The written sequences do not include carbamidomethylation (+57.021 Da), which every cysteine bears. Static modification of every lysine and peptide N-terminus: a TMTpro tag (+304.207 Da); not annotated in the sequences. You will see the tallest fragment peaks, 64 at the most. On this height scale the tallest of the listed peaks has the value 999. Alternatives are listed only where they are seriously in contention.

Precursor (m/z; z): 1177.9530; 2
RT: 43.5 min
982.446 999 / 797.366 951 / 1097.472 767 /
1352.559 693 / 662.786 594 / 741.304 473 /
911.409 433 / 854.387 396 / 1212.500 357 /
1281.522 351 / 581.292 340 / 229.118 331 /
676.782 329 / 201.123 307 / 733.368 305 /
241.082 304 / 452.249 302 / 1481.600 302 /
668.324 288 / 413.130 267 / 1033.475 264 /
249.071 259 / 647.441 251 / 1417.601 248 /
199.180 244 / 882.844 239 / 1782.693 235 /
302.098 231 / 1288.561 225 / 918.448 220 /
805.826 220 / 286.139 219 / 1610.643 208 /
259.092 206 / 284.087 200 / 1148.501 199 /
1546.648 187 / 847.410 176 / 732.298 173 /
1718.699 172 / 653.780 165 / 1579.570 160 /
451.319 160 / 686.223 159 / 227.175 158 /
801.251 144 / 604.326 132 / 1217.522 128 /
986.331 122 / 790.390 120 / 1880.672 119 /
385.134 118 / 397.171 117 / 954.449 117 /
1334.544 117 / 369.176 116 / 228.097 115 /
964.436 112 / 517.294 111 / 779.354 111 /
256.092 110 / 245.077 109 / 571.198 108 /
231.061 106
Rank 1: M[+15.9949]ESEGGADDS[+79.9663]AEEGDLLDD (almost certain, 99%)
Modifications: oxidation on M1 and phosphorylation on S10 | Chemical formula: C83[13C]7H141N20[15N]2O47PS | Protein's organism: Homo sapiens | Observed mass: 2353.891 Da | Residues the ladder does not order: S10-E12, E13-D15
Matched peaks: 199.18 int. LL-CO | 201.12 int. DL-CO | 227.18 int. LL | 229.12 int. DL | 231.06 y2-H2O+ | 241.08 int. EE-H2O | 249.07 y2+ | 259.09 int. EE | 286.14 int. GDL | 302.10 int. ADD | 452.25 b1+ | 517.29 b2-CH4SO+ | 581.29 b2+ | 604.33 b3-CH4SO+ | 668.32 b3+ | 733.37 b4-CH4SO+ | 779.35 b4-H2O+ | 790.39 b5-CH4SO+ | 797.37 b4+ | 847.41 b6-CH4SO+ | 854.39 b5+ | 911.41 b6+ | 918.45 b7-CH4SO+ | 954.45 a7+ | 964.44 b7-H2O+ | 982.45 b7+ | 1033.48 b8-CH4SO+ | 1097.47 b8+ | 1148.50 b9-CH4SO+ | 1212.50 b9+ | 1281.52 b10-H3PO4+ | 1352.56 b11-H3PO4+ | 1481.60 b12-H3PO4+ | 1579.57 b12+ | 1610.64 b13-H3PO4+ | 1782.69 b15-H3PO4+ | 1880.67 b15+

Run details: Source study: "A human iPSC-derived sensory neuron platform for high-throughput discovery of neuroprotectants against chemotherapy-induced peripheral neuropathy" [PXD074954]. The sample derives from Homo sapiens. Sample details: run type: fraction series; extract: Fe-NTA phosphopeptide enrichment; fraction: 5. Peptides were generated by digestion with trypsin. Spectra from Orbitrap Ascend, fragmentation method HCD.